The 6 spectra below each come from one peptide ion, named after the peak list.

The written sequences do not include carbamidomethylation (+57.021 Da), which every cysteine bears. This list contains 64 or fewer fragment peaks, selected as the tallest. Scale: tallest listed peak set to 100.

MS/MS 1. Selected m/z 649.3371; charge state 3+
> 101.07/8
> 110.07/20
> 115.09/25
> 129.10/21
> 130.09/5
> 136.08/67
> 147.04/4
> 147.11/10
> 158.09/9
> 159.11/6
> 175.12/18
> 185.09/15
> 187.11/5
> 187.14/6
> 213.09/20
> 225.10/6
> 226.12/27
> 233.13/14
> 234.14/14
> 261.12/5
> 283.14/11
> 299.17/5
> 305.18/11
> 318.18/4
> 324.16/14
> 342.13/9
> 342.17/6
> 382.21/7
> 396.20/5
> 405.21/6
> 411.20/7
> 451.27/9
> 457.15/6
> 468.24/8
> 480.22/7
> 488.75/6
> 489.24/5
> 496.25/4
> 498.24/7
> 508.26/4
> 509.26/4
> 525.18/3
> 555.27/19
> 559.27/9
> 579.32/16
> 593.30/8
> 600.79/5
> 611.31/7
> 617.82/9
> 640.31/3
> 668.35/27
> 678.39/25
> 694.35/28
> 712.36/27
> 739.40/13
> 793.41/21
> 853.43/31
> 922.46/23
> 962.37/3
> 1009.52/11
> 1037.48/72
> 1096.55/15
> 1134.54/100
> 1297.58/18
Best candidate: SVHSSLTPQGVNAISYASK (0.99)
Modified residues: none; Calculated monoisotopic mass: 1944.9905 Da
Assigned peaks:
147.11,y1
234.14,y2
305.18,y3
468.24,y4
555.27,y5
668.35,y6
739.40,y7
853.43,y8
1009.52,y10
617.82,y12²⁺
187.11,b2
324.16,b3
411.20,b4
611.31,b6
712.36,b7
405.21,b8²⁺
129.10,y1-H2O
130.09,y1-NH3
480.22,b5-H2O
593.30,b6-H2O
694.35,b7-H2O
396.20,b8-H2O²⁺
488.75,b10-H2O²⁺
489.24,b10-NH3²⁺
159.11,a2
283.14,int PQG
299.17,int NAI
342.17,int GVNA
382.21,int PQGV
496.25,int PQGVN
101.07,imm. Q
110.07,imm. H
136.08,imm. Y

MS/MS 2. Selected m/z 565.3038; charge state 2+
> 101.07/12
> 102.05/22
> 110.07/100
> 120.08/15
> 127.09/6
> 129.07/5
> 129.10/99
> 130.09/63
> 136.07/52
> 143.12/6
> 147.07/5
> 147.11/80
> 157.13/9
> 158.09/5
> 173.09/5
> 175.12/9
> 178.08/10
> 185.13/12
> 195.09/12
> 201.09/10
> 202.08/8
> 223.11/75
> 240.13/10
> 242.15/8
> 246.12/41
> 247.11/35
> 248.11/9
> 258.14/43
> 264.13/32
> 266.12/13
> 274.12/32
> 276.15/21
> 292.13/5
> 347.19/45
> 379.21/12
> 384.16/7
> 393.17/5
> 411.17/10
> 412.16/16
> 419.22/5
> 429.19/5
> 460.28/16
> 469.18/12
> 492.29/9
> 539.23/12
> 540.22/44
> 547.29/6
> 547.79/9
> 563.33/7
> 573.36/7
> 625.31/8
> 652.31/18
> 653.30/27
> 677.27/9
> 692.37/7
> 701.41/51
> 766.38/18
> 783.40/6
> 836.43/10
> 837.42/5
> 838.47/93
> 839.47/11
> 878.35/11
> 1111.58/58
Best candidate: QYHGAILAEK (0.99)
Modified residues: none; Calculated monoisotopic mass: 1128.5928 Da
Assigned peaks:
147.11,y1
276.15,y2
347.19,y3
460.28,y4
573.36,y5
701.41,y7
838.47,y8
292.13,b2
429.19,b3
783.40,b7
129.10,y1-H2O
130.09,y1-NH3
258.14,y2-H2O
274.12,b2-H2O
411.17,b3-H2O
412.16,b3-NH3
469.18,b4-NH3
539.23,b5-H2O
540.22,b5-NH3
652.31,b6-H2O
653.30,b6-NH3
766.38,b7-NH3
836.43,b8-H2O
837.42,b8-NH3
101.07,a1
264.13,a2
129.07,int GA
157.13,int AI-CO
173.09,int AE-CO
185.13,int AI
195.09,int HG
201.09,int AE
242.15,int GAI
266.12,int HGA
379.21,int HGAI
102.05,imm. E
110.07,imm. H
136.07,imm. Y

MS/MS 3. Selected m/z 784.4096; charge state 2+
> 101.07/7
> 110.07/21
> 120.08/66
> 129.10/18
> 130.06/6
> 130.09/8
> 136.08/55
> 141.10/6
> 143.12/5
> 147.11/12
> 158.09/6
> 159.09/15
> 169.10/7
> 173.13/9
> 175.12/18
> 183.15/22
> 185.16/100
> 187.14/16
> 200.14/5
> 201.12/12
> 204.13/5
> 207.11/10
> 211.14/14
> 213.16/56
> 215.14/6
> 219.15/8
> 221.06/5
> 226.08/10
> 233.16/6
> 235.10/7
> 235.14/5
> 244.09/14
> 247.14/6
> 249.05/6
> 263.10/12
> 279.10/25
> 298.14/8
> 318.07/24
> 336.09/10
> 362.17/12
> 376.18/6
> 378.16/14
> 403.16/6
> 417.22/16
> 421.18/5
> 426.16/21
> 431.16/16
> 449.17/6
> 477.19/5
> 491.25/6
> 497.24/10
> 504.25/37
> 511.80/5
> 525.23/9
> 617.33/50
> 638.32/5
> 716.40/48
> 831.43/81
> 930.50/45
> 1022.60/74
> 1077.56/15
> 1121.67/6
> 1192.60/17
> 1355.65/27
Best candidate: IVYDFVDVISGNAR (0.99)
Modified residues: none; Calculated monoisotopic mass: 1566.8042 Da
Assigned peaks:
175.12,y1
417.22,y4
504.25,y5
617.33,y6
716.40,y7
831.43,y8
930.50,y9
1077.56,y10
1192.60,y11
1355.65,y12
213.16,b2
491.25,b4
638.32,b5
158.09,y1-NH3
185.16,a2
173.13,int IS-CO
201.12,int IS
219.15,int FV-CO
247.14,int FV
263.10,int DF
279.10,int YD
362.17,int DFV
378.16,int VYD
426.16,int YDF
477.19,int DFVD
120.08,imm. F
136.08,imm. Y

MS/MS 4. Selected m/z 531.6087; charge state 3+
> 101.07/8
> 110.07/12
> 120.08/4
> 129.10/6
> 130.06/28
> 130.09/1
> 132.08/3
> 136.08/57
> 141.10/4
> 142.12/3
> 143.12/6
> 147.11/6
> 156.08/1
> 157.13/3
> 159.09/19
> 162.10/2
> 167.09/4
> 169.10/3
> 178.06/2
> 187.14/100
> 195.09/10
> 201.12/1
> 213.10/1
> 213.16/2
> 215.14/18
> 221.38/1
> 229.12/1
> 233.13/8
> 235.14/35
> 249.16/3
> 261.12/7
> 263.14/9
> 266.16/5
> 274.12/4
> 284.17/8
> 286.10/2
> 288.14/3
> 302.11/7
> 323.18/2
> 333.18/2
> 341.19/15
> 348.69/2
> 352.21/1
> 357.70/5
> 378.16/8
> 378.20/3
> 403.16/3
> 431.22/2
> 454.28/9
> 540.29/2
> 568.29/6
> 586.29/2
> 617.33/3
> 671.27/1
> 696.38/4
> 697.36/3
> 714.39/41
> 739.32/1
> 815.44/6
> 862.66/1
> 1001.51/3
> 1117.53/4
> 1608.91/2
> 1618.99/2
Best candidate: TLYVDWTPYIGHK (0.99)
Modified residues: none; Calculated monoisotopic mass: 1591.8035 Da
Assigned peaks:
147.11,y1
284.17,y2
341.19,y3
454.28,y4
617.33,y5
714.39,y6
357.70,y6²⁺
815.44,y7
1001.51,y8
215.14,b2
378.20,b3
129.10,y1-H2O
130.09,y1-NH3
266.16,y2-H2O
323.18,y3-H2O
697.36,y6-NH3
187.14,a2
167.09,int GH-CO
195.09,int GH
233.13,int PY-CO
235.14,int YV-CO
261.12,int PY
263.14,int YV
274.12,int DW-CO
302.11,int DW
378.16,int YVD
403.16,int DWT
431.22,int PYIG
568.29,int PYIGH
110.07,imm. H
136.08,imm. Y
159.09,imm. W

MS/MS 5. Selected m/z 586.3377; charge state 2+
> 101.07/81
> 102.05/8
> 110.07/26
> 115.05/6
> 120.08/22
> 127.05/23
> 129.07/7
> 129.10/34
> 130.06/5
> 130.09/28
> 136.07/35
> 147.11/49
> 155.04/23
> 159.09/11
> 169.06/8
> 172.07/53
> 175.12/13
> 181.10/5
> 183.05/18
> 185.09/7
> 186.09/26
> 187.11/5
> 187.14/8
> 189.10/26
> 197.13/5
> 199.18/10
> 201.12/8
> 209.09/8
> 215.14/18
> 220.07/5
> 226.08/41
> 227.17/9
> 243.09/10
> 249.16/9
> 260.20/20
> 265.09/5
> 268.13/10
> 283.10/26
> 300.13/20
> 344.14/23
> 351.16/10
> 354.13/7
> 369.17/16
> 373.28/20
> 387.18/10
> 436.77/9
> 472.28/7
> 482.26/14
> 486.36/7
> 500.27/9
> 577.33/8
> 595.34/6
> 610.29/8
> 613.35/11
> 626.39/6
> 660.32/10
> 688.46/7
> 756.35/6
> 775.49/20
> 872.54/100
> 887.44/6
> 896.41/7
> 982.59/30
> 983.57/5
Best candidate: GNQPSTTILLK (0.99)
Modified residues: none; Calculated monoisotopic mass: 1170.6608 Da
Assigned peaks:
147.11,y1
260.20,y2
373.28,y3
486.36,y4
688.46,y6
775.49,y7
872.54,y8
436.77,y8²⁺
172.07,b2
300.13,b3
129.10,y1-H2O
130.09,y1-NH3
982.59,y9-H2O
983.57,y9-NH3
155.04,b2-NH3
283.10,b3-NH3
577.33,precursor-H2O²⁺
387.18,int PSTT
500.27,int PSTTI
613.35,int PSTTIL
101.07,imm. Q

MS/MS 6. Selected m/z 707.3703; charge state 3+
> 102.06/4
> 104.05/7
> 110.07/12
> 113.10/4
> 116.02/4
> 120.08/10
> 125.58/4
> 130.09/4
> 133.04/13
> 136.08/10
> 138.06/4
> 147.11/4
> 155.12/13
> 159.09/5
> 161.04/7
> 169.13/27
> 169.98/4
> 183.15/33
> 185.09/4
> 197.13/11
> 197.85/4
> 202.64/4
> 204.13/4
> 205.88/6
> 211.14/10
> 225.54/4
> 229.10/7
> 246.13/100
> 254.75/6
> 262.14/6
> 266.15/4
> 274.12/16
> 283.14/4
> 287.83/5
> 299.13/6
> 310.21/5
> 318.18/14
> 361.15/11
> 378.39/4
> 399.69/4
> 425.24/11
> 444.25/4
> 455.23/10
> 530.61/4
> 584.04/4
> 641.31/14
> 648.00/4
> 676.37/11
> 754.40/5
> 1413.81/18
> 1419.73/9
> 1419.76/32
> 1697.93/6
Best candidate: CLSGSPVPLVDLQIWHNGK (0.99)
Modified residues: only the fixed ones; Calculated monoisotopic mass: 2119.0884 Da
Assigned peaks:
147.11,y1
204.13,y2
318.18,y3
455.23,y4
641.31,y5
754.40,y6
1419.76,y12
274.12,b2
361.15,b3
130.09,y1-NH3
133.04,a1
246.13,a2
169.13,int PV-CO
183.15,int PL-CO
185.09,int SP
197.13,int PV
211.14,int PL
310.21,int VPL
425.24,int PLVD
110.07,imm. H
159.09,imm. W

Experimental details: The protease used was trypsin. Instrument for these spectra: Q Exactive. Where isotope peaks gave a fragment's charge, it was converted to its singly charged m/z.